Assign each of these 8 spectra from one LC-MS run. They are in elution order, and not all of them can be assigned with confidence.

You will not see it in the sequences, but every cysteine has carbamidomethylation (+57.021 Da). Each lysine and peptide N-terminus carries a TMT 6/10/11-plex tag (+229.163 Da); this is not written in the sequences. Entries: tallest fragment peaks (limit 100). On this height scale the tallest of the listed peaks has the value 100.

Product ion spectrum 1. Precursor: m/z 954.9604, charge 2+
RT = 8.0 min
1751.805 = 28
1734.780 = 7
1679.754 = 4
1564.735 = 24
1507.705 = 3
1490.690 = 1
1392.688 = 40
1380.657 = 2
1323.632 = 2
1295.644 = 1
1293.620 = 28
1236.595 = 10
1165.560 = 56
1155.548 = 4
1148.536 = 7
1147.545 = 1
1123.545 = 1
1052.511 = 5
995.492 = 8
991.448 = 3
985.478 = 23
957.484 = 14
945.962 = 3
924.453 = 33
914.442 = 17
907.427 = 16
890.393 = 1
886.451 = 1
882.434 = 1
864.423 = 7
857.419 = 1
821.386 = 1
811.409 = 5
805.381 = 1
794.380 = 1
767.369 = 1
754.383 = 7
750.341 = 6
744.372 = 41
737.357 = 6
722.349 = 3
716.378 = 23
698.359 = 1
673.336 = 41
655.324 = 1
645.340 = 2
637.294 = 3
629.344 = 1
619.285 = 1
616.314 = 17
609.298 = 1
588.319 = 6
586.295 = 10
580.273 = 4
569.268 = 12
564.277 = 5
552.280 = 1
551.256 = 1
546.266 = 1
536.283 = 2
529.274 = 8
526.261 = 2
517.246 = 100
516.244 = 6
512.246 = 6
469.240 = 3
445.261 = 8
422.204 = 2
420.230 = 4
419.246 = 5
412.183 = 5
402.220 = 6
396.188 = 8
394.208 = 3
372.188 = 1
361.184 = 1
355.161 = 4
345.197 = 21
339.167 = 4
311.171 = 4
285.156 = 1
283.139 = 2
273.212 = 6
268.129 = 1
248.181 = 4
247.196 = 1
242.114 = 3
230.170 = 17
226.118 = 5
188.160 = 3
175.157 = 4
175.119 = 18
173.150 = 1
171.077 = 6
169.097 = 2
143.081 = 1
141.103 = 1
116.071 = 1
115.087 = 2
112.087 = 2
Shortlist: no peptide assigned

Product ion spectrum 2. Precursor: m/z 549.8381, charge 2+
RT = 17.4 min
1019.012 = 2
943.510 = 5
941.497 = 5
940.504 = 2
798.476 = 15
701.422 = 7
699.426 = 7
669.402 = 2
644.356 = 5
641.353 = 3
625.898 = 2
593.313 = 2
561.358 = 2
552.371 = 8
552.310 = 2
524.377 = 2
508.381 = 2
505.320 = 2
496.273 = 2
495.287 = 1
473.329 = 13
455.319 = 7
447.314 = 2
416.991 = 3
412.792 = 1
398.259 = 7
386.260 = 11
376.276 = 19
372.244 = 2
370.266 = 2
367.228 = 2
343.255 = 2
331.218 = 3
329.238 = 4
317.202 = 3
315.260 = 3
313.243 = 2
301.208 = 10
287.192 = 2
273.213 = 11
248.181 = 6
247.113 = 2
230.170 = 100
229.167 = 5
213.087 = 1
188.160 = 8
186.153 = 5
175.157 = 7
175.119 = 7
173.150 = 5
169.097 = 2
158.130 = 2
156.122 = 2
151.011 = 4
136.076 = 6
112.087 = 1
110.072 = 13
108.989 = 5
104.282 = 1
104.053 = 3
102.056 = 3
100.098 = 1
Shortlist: no peptide assigned

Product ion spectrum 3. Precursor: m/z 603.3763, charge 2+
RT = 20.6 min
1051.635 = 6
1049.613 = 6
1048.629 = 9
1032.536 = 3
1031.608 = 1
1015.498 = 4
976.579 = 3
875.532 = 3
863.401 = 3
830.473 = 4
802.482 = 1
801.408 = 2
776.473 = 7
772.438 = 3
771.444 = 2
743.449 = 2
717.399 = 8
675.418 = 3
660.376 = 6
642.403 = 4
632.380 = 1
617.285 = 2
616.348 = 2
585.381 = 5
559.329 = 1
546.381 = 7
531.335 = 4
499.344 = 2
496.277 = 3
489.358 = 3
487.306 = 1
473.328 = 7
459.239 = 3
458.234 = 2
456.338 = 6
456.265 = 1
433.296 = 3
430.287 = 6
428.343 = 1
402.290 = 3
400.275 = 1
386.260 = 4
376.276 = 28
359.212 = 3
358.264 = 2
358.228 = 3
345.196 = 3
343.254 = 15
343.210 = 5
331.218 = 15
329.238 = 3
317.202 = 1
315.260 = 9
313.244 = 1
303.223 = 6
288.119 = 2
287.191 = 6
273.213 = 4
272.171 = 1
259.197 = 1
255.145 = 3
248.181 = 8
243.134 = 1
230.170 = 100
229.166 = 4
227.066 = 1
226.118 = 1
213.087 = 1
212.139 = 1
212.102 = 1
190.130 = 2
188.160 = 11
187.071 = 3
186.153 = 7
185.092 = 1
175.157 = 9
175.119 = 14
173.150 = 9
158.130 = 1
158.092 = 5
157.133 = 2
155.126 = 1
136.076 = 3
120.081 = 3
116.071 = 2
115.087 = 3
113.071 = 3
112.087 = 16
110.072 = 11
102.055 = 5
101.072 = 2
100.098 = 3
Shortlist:
1. TVTEGLK	likely
Ions assigned:
y1 +K	376.28
y2 +L	489.36
y3 +G	546.38
y4 +E	675.42
y5 +T	776.47
y6 +V	875.53
b1 +T	331.22
b2 +V	430.29
b3 +T	531.34
b4 +E	660.38
b5 +G	717.40
y1-H2O	358.26
a1	303.22
a2	402.29
a4	632.38
TEG internal	288.12
immonium E	102.06
cleaved tag	230.17

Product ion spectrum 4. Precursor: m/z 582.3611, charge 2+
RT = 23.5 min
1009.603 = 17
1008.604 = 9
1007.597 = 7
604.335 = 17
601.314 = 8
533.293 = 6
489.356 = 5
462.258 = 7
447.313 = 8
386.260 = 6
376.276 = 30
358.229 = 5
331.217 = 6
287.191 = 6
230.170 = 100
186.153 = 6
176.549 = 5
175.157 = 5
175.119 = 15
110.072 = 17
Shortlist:
1. TMAALAK	very likely
Theoretical neutral mass: 1162.7150 Da
Share of listed intensity explained: 61%
Ions assigned:
y1 +K	376.28
y2 +A	447.31
b1 +T	331.22
b2 +M	462.26
b3 +A	533.29
b4 +A	604.34
cleaved tag	230.17

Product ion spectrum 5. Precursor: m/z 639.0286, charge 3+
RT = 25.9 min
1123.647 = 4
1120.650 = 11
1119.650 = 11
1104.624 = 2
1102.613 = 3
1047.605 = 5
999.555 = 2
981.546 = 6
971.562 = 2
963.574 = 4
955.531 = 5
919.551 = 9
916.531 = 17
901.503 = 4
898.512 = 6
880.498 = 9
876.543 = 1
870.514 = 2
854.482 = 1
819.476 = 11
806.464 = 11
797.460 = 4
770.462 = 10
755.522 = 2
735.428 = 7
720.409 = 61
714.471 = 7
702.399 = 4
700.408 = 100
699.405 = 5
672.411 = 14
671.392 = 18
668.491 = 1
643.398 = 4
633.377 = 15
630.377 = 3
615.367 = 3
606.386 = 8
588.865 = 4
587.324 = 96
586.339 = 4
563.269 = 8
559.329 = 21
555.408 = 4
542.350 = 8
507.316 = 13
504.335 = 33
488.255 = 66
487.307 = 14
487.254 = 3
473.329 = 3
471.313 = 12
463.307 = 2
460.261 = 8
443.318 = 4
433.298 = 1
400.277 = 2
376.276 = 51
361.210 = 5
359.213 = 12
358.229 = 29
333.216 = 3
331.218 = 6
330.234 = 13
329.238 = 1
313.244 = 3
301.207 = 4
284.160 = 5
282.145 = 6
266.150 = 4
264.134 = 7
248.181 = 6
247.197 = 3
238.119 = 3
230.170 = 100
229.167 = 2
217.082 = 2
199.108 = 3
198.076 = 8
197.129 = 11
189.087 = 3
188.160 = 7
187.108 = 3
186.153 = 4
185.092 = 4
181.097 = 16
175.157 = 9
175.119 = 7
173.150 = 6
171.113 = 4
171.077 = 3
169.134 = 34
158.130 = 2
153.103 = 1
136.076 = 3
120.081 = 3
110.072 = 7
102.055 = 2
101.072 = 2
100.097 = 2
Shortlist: no peptide assigned

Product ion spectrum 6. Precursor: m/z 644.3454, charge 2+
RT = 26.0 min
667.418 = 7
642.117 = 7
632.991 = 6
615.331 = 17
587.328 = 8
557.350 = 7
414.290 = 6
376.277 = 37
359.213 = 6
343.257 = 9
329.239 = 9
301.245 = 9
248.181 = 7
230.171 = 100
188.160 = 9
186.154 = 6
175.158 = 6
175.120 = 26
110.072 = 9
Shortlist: no confident match

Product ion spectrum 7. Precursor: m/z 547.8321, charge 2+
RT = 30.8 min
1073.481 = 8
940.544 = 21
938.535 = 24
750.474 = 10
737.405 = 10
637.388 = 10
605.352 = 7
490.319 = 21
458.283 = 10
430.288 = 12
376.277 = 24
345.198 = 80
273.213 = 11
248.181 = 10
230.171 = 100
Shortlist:
1. FLGLLM[Oxidation]R	long shot
Ions assigned:
y5	605.35
b2 +FL	490.32
cleaved tag	230.17

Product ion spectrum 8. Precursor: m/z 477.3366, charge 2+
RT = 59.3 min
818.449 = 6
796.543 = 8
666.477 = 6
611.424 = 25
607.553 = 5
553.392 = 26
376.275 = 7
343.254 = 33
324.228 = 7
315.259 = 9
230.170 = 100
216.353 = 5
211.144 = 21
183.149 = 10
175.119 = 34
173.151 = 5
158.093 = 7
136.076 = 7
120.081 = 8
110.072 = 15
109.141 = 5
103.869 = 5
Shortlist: none found

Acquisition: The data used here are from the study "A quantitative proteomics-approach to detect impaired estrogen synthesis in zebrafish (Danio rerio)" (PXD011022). The sample under study is from Danio rerio. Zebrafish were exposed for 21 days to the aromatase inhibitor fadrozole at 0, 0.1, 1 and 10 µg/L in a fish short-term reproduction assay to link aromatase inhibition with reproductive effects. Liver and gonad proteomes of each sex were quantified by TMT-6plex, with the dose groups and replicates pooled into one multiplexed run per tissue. Recorded for this sample: material: testis; time: 21 days exposure. The proteins underwent trypsin digestion. Instrument for these spectra: Q Exactive.